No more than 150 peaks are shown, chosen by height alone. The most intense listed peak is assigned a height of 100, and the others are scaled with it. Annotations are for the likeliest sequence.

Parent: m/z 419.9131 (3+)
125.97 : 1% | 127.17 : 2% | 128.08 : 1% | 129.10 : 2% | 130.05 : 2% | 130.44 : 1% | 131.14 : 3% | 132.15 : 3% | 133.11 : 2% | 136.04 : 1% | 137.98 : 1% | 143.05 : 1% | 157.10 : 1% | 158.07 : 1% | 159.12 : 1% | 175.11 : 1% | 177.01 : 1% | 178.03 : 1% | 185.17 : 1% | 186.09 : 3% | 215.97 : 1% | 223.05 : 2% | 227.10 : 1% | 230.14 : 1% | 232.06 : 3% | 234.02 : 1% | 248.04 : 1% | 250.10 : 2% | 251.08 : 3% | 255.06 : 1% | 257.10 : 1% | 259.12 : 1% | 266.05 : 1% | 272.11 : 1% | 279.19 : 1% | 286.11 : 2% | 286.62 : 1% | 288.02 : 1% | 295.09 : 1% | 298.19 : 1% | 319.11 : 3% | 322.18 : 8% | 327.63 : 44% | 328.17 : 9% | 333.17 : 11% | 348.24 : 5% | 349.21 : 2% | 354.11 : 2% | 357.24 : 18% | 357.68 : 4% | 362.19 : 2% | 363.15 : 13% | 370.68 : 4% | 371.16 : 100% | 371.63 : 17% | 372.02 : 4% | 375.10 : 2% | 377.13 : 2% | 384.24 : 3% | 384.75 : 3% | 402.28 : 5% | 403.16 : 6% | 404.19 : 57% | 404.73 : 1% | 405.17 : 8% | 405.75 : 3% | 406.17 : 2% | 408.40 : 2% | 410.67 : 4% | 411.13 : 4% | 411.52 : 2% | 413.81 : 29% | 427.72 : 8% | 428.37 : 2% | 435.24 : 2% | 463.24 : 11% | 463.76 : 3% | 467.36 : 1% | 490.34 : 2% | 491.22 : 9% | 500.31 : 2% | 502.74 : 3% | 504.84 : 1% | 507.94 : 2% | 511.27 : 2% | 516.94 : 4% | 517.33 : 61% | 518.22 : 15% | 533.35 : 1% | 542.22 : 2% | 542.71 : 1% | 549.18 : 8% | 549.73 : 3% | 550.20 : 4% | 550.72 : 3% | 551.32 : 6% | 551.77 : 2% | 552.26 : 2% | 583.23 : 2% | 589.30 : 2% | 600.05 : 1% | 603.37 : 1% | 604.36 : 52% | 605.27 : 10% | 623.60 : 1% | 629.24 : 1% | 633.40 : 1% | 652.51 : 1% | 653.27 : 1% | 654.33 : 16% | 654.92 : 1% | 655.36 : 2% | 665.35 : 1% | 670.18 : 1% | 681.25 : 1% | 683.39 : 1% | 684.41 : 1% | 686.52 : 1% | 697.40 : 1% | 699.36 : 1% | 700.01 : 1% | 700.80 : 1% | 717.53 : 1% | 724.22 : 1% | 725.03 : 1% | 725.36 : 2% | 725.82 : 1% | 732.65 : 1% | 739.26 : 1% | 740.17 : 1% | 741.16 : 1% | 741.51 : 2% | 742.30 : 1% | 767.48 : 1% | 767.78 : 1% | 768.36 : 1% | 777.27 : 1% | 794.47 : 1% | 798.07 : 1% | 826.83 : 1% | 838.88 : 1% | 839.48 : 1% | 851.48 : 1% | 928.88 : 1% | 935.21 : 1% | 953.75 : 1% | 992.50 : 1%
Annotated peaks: 232.06 -> y(2), 327.63 -> y(6)^2+, 333.17 -> y(3), 371.16 -> b(4)^2+, 384.24 -> y(7)^2+, 404.19 -> y(4), 413.81 -> precursor-H2O^3+, 427.72 -> b(5)^2+, 463.24 -> a(2) or b(6)^2+, 491.22 -> b(2), 500.31 -> y(5)-NH3, 517.33 -> y(5), 518.22 -> y(5) isotope, 542.22 -> b(8)^2+, 604.36 -> b(3), 605.27 -> b(3) isotope, 654.33 -> y(6)
Ranked matches: {"(tmtpro)-DALHLATGR": "high, 99%"}
Modified residues: a TMTpro tag on the N-terminus
Chemical formula: C48[13C]7H93N15[15N]2O16
Monoisotopic mass: 1256.7162 Da
Bond coverage: 7 of 8
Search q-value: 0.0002
Protein match: Bifunctional uridylyltransferase/uridylyl-removing enzyme (glnD, A0A291QGY9)
Species: Streptomyces formicae
Neutral mass: 1256.717 Da
Order not shown by the fragments: D1-A2

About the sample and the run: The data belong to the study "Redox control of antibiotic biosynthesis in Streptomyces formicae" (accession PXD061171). The sample comes from Streptomyces formicae. The peptides come from proteins digested with trypsin. The spectra come from Orbitrap Eclipse, and fragmentation was by CID. Fragments were measured at unit resolution, so match them within 0.5 m/z.